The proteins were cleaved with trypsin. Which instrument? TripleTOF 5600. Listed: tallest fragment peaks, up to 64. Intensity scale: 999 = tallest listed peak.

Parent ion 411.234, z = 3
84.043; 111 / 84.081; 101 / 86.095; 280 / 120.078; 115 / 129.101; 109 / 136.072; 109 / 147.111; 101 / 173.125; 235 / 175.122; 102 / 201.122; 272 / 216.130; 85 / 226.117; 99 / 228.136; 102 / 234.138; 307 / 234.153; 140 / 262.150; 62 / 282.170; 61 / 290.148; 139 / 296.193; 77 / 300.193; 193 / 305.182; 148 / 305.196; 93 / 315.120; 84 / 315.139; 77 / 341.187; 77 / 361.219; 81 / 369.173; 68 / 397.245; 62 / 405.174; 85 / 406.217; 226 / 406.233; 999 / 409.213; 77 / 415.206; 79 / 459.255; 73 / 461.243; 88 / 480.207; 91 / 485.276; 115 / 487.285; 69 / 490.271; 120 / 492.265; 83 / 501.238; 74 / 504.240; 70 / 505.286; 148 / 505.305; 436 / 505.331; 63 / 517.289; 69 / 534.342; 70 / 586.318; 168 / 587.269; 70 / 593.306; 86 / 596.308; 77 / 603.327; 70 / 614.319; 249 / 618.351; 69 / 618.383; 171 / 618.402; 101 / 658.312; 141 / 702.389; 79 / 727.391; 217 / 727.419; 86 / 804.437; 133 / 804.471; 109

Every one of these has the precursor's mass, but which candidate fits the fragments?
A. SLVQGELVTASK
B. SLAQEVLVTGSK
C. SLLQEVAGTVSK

SLVQGELVTASK, listed as A.

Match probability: 99%
Peak labels:
84.043: imm. E-H2O
84.081: imm. K-NH3
86.095: imm. L/I
129.101: y1-H2O
147.111: y1
201.122: b2
228.136: int. VQ
300.193: b3
305.182: y3
406.233: y4
485.276: b5
487.285: y5-H2O
505.305: y5
586.318: a6
596.308: b6-H2O
614.319: b6
618.383: y6
727.391: b7
804.437: y8